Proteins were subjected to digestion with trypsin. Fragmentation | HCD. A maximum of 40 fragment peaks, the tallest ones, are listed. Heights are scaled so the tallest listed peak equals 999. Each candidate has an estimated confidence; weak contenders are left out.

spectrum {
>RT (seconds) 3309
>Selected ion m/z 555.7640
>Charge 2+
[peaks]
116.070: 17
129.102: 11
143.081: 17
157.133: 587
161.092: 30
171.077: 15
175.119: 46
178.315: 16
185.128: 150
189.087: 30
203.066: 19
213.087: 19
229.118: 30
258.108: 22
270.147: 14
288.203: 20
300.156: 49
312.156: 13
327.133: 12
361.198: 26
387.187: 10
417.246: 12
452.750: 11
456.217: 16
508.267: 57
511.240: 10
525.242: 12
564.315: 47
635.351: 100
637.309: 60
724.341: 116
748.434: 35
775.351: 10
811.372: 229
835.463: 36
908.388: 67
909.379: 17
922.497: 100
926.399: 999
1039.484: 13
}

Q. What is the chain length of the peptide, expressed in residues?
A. 9 amino acid residues.

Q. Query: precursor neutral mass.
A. Applying (m/z − 1.00728) × 2 yields 1109.513 Da.

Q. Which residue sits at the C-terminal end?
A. Arginine (R).

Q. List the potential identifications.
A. AIDSSEFWR
Confidence: 99%

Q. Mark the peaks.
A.
mz,ion
175.119,y1+
361.198,y2+
508.267,y3+
637.309,y4+
724.341,y5+
811.372,y6+
926.399,y7+
1039.484,y8+
185.128,b2+
300.156,b3+
387.187,b4+
908.388,y7-H2O+
909.379,y7-NH3+
511.240,y8-H2O++
157.133,a2+
203.066,DS internal
229.118,ID internal
Looks chimeric with: STSSLAFEIR/2 at m/z 555.79, with b2+ 189.087, y2+ 288.203, y3+ 417.246, y4+ 564.315, y5+ 635.351, y6+ 748.434, y7+ 835.463, y8+ 922.497